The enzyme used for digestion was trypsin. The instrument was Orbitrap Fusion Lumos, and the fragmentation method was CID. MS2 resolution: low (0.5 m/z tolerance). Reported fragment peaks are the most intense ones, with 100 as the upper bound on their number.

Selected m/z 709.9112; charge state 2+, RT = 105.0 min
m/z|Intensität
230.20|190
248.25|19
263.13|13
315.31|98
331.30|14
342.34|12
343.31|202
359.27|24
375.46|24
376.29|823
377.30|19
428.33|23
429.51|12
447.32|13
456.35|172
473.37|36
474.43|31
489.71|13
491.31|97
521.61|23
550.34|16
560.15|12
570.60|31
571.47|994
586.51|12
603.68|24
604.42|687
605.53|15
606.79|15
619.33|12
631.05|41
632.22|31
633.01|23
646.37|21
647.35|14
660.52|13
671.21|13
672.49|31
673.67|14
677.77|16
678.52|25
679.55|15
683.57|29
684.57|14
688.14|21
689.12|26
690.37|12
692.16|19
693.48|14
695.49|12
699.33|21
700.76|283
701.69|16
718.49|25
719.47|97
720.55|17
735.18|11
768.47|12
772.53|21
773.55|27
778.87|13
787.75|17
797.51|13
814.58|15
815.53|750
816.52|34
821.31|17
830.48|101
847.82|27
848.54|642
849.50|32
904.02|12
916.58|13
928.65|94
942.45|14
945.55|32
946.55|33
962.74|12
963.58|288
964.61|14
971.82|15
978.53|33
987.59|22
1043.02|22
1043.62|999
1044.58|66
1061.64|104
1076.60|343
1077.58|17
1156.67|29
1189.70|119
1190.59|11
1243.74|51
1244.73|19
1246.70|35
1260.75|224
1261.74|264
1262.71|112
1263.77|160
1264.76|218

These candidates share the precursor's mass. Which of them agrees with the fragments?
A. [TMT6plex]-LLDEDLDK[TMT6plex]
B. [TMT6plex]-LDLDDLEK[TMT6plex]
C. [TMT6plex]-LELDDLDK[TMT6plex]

A - [TMT6plex]-LLDEDLDK[TMT6plex].

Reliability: 0.99
Ions assigned: 315.31: a1; 343.31: b1; 359.27: y1-NH3; 376.29: y1; 377.30: y1 iso1; 428.33: a2; 456.35: b2; 491.31: y2; 571.47: b3; 604.42: y3; 605.53: y3 iso1; 672.49: a4; 700.76: p-H2O^2; 719.47: y4; 720.55: y4 iso1; 815.53: b5; 816.52: b5 iso1; 830.48: y5-H2O; 848.54: y5; 849.50: y5 iso1; 928.65: b6; 945.55: y6-H2O; 946.55: y6-NH3; 963.58: y6; 964.61: y6 iso1; 1043.62: b7; 1044.58: b7 iso1; 1076.60: y7; 1077.58: y7 iso1